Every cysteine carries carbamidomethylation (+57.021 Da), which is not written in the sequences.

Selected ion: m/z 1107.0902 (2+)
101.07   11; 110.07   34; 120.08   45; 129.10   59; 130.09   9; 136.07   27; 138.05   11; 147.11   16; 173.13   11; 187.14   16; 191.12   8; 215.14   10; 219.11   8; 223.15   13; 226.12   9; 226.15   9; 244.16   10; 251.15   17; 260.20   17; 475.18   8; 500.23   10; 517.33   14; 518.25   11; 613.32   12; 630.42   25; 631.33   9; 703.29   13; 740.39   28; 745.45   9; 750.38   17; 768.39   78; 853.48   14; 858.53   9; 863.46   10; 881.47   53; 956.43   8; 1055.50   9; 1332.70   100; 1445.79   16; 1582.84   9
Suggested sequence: TLSSELHIPDFDIDLGTVLK
Match probability: 99%
Chemical formula: C100H161N23O33 | Calculated monoisotopic mass: 2212.1627 Da | Precursor error: +1.4 ppm | Bond coverage: 11 of 19 | Neutral mass: 2212.166 Da
Peak assignments: 1332.70 y12; 768.39 b7; 129.10 y1-18; 881.47 b8; 120.08 Imm-F; 110.07 Imm-H; 740.39 a7; 630.42 y6; 260.20 y2; 251.15 internal LH; 750.38 b7-18; 1445.79 y13; 147.11 y1; 187.14 a2; 517.33 y5; 853.48 a8; 223.15 internal LH-28; 703.29 internal PDFDID; 613.32 b6-18; 518.25 b5; 500.23 b5-18; 215.14 b2; 863.46 b8-18; 745.45 y7; 631.33 b6; 858.53 y8; 130.09 y1-17; 1582.84 y14; 475.18 internal PDFD

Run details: Protease for the digest: trypsin. The instrument used was Q Exactive HF-X.